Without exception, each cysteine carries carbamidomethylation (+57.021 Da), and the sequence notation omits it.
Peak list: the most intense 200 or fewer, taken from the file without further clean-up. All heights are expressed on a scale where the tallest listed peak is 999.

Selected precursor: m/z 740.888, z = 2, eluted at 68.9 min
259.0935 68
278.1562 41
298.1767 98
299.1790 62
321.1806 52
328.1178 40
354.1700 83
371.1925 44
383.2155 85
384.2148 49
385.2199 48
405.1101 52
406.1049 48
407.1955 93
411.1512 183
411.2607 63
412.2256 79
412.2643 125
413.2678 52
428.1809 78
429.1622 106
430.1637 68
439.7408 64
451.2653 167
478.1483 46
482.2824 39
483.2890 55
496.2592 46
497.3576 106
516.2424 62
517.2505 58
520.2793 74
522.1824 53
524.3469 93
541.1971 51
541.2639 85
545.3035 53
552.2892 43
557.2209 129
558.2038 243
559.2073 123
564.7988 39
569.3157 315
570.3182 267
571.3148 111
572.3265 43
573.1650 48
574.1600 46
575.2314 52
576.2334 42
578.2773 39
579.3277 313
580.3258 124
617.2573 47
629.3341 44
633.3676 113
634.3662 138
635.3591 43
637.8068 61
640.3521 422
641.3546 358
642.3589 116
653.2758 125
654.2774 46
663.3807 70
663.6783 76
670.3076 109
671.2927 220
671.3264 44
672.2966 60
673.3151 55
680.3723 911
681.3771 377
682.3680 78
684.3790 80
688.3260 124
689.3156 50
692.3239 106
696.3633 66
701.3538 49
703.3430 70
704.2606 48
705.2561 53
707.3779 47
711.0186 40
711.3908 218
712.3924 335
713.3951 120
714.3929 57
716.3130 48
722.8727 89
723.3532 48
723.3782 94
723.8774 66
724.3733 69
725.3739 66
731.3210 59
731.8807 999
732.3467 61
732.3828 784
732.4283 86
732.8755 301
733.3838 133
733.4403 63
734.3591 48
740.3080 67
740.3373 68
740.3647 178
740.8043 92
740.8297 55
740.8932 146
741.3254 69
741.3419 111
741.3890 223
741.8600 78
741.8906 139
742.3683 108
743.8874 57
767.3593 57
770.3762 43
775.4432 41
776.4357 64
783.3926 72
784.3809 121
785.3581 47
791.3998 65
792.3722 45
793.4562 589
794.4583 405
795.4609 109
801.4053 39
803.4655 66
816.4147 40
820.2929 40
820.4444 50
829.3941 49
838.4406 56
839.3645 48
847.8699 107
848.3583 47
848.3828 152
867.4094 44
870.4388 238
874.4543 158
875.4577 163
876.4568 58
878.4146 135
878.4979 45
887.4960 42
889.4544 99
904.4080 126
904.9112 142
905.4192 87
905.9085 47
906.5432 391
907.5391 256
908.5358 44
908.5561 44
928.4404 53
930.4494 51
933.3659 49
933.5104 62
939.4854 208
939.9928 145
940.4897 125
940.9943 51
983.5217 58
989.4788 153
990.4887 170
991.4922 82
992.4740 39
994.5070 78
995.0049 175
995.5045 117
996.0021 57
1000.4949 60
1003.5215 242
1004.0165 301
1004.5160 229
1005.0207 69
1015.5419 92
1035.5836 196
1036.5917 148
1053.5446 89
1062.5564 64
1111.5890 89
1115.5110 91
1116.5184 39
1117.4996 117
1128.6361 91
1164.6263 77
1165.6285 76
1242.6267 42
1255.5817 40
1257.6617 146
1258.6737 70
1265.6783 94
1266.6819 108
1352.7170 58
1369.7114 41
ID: QSTEELLTQYLR (prob. 99%)
Modified residues: none | Elemental formula: C64H105N17O23 | Theoretical neutral mass: 1479.7569 Da | Matched intensity: 34% | Measured neutral mass: 1479.761 Da
Peaks accounted for: 451.27 (y3 +YLR), 579.33 (y4 +Q), 680.37 (y5 +T), 793.46 (y6 +L), 906.54 (y7 +L), 1035.58 (y8 +E), 1164.63 (y9 +E), 1265.68 (y10 +T), 1352.72 (y11 +S), 575.23 (b5), 801.41 (b7 +LL), 775.44 (y6-H2O), 776.44 (y6-NH3), 428.18 (b4-H2O), 429.16 (b4-NH3), 557.22 (b5-H2O), 558.20 (b5-NH3), 670.31 (b6-H2O), 671.29 (b6-NH3), 783.39 (b7-H2O), 784.38 (b7-NH3), 731.88 (precursor-H2O++), 559.21 (b5-NH3 isotope), 580.33 (y4 isotope), 672.30 (b6-NH3 isotope), 681.38 (y5 isotope), 732.38 (precursor-H2O++ isotope), 794.46 (y6 isotope), 795.46 (y6 2nd isotope), 907.54 (y7 isotope), 908.54 (y7 2nd isotope), 1036.59 (y8 isotope), 1165.63 (y9 isotope), 1266.68 (y10 isotope)
Looks chimeric with: LVQTTNIEKEEEAVIIEMK/3 at m/z 739.73, with 278.16 (y2), 407.20 (y3), 520.28 (y4), 633.37 (y5), 732.43 (y6), 803.47 (y7)

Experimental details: The material is from Adineta vaga. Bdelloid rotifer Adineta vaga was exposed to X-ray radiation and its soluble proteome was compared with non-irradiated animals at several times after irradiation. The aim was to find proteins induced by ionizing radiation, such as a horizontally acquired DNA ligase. The sample: material: whole animal soluble protein extract. Protein digestion was performed with trypsin. The instrument used was timsTOF Pro.